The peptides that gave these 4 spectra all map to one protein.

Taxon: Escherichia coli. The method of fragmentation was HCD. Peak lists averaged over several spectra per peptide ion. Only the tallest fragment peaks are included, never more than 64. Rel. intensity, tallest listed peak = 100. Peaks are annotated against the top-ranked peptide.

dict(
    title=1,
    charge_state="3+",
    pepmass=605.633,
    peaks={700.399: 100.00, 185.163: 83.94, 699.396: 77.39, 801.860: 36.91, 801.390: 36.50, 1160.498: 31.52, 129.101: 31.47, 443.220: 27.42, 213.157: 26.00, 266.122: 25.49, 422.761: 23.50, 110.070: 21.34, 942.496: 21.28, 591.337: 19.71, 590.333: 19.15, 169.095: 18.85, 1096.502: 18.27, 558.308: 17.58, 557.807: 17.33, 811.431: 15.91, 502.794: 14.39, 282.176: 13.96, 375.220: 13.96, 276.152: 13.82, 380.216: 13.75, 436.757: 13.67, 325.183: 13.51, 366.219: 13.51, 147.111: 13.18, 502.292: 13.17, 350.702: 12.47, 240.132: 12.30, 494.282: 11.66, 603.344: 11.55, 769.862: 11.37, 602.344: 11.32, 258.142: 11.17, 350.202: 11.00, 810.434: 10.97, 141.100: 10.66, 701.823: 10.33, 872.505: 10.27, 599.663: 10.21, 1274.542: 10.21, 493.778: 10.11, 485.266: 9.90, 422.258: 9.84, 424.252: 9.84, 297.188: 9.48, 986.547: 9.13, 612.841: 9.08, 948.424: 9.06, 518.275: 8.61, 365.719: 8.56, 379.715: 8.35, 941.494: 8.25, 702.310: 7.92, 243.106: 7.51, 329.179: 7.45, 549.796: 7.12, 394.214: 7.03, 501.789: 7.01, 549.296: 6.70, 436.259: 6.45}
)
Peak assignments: {"185.163": "a2", "801.860": "y14^2+", "801.390": "y7", "1160.498": "y10", "129.101": "y1-18", "443.220": "int(AEKN)", "213.157": "b2", "1096.502": "y10-64", "276.152": "y2", "147.111": "y1", "769.862": "y14-64^2+", "258.142": "y2-18", "701.823": "y12^2+", "1274.542": "y11", "948.424": "y8", "518.275": "y4", "329.179": "int(AEK)"}
Interpretation: LVAEKNPDM[+15.9949]PADELEK 99%

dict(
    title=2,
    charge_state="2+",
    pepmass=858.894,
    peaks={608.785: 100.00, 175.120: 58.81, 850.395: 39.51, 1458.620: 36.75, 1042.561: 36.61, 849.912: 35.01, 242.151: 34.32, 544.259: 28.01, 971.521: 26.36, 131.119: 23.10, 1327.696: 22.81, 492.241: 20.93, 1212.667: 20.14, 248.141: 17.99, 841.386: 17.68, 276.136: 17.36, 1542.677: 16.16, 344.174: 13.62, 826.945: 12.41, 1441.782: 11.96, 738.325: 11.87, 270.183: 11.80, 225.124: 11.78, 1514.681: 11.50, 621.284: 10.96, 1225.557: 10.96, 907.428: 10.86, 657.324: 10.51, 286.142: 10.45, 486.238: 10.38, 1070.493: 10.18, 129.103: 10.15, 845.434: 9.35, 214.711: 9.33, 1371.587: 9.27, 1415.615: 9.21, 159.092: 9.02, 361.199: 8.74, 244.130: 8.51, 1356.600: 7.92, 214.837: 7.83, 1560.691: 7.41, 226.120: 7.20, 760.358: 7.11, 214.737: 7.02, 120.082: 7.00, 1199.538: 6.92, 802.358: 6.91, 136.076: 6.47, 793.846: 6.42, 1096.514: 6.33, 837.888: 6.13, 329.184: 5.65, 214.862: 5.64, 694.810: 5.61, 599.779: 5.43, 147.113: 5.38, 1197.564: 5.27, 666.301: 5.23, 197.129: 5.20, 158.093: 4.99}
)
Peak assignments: {"608.785": "y8^2+", "175.120": "y1", "1458.620": "y11-17", "242.151": "b2", "544.259": "y7^2+", "492.241": "y3", "1542.677": "b12", "344.174": "y2-17", "738.325": "y11^2+", "225.124": "b2-17", "1514.681": "a12", "621.284": "y4", "1225.557": "b10", "907.428": "y6-17", "1070.493": "y7-17", "1371.587": "y10-17", "159.092": "Imm-W", "361.199": "y2", "1356.600": "b11", "760.358": "y5-17", "120.082": "Imm-F", "1199.538": "y8-17", "802.358": "y12^2+", "136.076": "Imm-Y", "793.846": "y12-17^2+", "1096.514": "b9", "329.184": "b3", "694.810": "y10^2+", "599.779": "y8-18^2+", "1197.564": "a10", "666.301": "y9^2+", "158.093": "y1-17"}
Interpretation: LQSGDEYFREMWR 99%

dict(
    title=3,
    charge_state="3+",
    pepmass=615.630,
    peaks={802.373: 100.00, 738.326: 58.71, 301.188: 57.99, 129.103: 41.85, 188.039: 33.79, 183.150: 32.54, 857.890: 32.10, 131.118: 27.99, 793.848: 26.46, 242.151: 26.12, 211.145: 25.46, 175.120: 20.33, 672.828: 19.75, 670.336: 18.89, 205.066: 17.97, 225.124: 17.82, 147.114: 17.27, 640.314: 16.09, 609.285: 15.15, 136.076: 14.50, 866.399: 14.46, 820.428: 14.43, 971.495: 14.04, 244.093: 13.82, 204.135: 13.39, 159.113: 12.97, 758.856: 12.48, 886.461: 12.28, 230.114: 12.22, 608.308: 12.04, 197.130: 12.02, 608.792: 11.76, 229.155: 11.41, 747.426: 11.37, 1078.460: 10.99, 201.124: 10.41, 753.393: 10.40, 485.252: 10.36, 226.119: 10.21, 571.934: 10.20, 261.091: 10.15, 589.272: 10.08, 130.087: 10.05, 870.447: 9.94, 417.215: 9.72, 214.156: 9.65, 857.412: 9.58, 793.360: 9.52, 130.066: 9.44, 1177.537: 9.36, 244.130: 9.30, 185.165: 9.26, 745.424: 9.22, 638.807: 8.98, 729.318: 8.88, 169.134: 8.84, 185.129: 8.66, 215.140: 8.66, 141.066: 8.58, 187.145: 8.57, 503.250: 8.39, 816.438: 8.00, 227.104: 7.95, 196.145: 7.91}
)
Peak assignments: {"802.373": "y12^2+", "301.188": "a3", "129.103": "y1-18", "857.890": "y13-17^2+", "793.848": "y12-17^2+", "242.151": "b2", "672.828": "y9^2+", "225.124": "b2-17", "147.114": "y1", "136.076": "Imm-Y", "866.399": "y13^2+", "758.856": "y11^2+", "608.308": "y8^2+", "130.087": "y1-17", "214.156": "a2", "857.412": "y13-18^2+"}
Interpretation: LQSGDEYFREMWRK 99%

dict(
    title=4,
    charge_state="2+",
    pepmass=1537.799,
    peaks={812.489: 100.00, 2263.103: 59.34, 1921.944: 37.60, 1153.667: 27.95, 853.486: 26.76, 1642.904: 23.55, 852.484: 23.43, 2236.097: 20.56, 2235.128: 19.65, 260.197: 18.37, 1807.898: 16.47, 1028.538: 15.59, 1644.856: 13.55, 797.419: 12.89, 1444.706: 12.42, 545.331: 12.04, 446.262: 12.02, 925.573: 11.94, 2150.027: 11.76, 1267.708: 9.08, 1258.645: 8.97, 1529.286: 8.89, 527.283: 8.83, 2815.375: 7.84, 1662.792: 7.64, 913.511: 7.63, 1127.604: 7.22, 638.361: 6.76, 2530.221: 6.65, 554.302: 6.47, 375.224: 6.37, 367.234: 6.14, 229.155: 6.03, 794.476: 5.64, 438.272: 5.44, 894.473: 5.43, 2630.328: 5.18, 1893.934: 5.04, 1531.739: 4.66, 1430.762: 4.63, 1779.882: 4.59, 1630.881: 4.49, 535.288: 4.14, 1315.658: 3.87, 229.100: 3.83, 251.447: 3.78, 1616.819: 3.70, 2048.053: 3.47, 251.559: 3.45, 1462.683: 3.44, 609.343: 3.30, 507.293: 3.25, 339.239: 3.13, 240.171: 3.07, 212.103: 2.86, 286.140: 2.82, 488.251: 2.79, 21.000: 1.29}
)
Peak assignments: {"812.489": "y8", "2263.103": "b20", "1921.944": "b17", "1153.667": "y11", "2236.097": "a20 isotope", "2235.128": "a20", "260.197": "y2", "1807.898": "b16", "1028.538": "b9", "1444.706": "b13", "545.331": "y5", "446.262": "y4", "925.573": "y9", "2150.027": "b19", "1267.708": "y12", "1258.645": "b11", "1529.286": "p-17^2+", "2815.375": "b26", "913.511": "b8", "1127.604": "b10", "375.224": "y3", "367.234": "int(PGIV)", "794.476": "y8-18", "438.272": "int(PGIVA)", "2630.328": "y24-17", "1893.934": "a17", "1531.739": "b14", "1430.762": "y13", "1779.882": "a16", "1630.881": "y15", "1315.658": "b12", "229.100": "int(PM)", "609.343": "int(PMLPGI)", "212.103": "int(NP)", "286.140": "int(VAD)", "488.251": "int(LYNP)"}
Interpretation: LNVTLTRDDVMGESLYNPMLPGIVADLK 99%

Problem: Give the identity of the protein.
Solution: Arginine--tRNA ligase (argS, P11875).

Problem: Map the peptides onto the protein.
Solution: LQSGDEYFREMWR (217-229), LQSGDEYFREMWRK (217-230), LNVTLTRDDVMGESLYNPMLPGIVADLK (246-273), LVAEKNPDMPADELEK (404-419).

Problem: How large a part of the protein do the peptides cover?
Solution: Of the 577 residues in the protein, the peptides cover 58, or 10%.